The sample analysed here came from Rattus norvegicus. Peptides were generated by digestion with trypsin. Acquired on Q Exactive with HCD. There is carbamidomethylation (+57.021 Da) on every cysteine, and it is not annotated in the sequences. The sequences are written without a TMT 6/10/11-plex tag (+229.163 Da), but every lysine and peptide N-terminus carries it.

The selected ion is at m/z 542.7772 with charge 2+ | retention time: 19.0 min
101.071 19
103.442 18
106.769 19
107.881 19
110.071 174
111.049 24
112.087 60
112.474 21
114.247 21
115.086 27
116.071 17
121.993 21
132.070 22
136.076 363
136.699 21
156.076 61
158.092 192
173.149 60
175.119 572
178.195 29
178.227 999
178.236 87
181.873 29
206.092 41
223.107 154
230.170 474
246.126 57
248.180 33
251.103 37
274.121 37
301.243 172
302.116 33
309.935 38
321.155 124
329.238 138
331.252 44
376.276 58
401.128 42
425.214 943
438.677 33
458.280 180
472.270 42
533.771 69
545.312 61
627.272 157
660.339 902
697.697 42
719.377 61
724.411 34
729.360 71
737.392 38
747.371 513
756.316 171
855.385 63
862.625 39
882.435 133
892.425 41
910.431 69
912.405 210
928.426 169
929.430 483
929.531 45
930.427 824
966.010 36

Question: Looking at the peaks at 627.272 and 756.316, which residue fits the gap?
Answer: Peak-to-peak difference 129.044; matches glutamate (E), residue mass 129.043.

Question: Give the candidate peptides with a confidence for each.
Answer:
#1 VESDSYR (99%)

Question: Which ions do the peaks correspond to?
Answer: 175.119 (y1+), 425.214 (y3+), 627.272 (y5+), 756.316 (y6+), 329.238 (b1+), 458.280 (b2+), 545.312 (b3+), 660.339 (b4+), 747.371 (b5+), 910.431 (b6+), 158.092 (y1-NH3+), 321.155 (y2-NH3+), 729.360 (b5-H2O+), 892.425 (b6-H2O+), 301.243 (a1+), 719.377 (a5+), 882.435 (a6+), 533.771 (p-H2O++), 223.107 (internal SY-CO), 251.103 (internal SY), 112.087 (immonium R-NH3), 136.076 (immonium Y), 230.170 (cleaved tag)

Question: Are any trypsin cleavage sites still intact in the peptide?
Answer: Count: 0.

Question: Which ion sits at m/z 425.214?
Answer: For m/z 425.214, the assignment is y3+: the last 3 residues (SYR), charge 1+.

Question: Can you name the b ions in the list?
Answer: b1, b2, b3, b4, b5 and b6.